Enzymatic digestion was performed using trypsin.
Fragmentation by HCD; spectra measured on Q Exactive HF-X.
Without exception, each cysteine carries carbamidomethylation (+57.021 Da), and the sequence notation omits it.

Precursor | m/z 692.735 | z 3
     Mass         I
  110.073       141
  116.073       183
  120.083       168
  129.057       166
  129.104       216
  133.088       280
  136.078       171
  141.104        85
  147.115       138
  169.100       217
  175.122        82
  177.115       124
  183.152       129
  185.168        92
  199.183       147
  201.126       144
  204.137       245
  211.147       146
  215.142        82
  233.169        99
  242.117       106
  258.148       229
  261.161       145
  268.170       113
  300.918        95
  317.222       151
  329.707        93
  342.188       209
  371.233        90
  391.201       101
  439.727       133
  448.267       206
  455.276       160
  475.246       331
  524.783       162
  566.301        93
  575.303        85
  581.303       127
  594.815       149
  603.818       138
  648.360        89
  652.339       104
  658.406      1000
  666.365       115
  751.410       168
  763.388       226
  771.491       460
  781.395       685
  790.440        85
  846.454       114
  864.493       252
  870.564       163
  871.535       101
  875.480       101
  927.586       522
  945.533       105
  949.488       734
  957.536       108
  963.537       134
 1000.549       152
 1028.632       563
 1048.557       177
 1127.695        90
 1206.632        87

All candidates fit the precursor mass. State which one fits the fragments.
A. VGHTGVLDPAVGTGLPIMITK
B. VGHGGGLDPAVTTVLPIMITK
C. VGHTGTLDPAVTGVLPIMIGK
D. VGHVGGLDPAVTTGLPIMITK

Which one? C, VGHTGTLDPAVTGVLPIMIGK.

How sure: 99%
Identified fragments:
110.073	imm(H)
129.104	a(2)
141.104	int PA-CO
147.115	y(1)
169.100	int PA
183.152	int LP-CO
201.126	int VT
204.137	y(2)
211.147	int LP
215.142	int TL
258.148	int VTG
268.170	int PAV
317.222	y(3)
329.707	y(6)++
342.188	int PIM
371.233	int TGVL
391.201	b(8)++
439.727	b(9)++
448.267	y(4)
455.276	int LPIM
475.246	b(10)++
524.783	b(11)++
566.301	b(12)-H2O++
575.303	b(12)++
594.815	b(13)-H2O++
603.818	b(13)++
648.360	b(7)-H2O
658.406	y(6)
666.365	b(7)
763.388	b(8)-H2O
771.491	y(7)
781.395	b(8)
870.564	y(8)
927.586	y(9)
949.488	b(10)
1028.632	y(10)
1048.557	b(11)
1127.695	y(11)
1206.632	b(13)